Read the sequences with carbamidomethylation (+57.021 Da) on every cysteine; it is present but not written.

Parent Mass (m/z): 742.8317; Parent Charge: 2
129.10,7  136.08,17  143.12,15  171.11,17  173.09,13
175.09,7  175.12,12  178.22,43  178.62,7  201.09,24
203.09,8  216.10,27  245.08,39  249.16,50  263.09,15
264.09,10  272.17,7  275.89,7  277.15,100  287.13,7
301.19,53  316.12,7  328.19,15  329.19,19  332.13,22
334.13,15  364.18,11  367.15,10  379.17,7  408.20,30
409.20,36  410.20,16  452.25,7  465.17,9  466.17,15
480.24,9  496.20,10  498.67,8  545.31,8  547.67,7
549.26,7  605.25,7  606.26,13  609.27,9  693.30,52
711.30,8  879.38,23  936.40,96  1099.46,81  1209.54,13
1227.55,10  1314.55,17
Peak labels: y(1) +R 175.12, y(5) 606.26, y(6) +S 693.30, y(9) +YGW 1099.46, y(11) +SQ 1314.55, b(2) +VA 171.11, b(5) +SQY 549.26, b(8) +GWS 879.38, b(9) +G 936.40, y(2)-NH3 287.13, y(10)-H2O^2 605.25, a(2) 143.12, immonium Y 136.08
Candidates:
#1 VASQYGWSGNMER [almost certain]
Molecular formula: C63H93N19O21S
Precursor mass error: -1.7 ppm
Cleavages seen: 7 of 12
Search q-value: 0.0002

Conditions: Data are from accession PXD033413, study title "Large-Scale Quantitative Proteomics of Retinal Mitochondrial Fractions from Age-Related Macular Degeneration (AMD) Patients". Biological source: Homo sapiens. Conditions of this sample: material: retinal pigment epithelium, organelle-enriched fraction; clinical group: early AMD (Minnesota Grading System stage 2). Digestion protease: trypsin. The instrument was Orbitrap Fusion Lumos.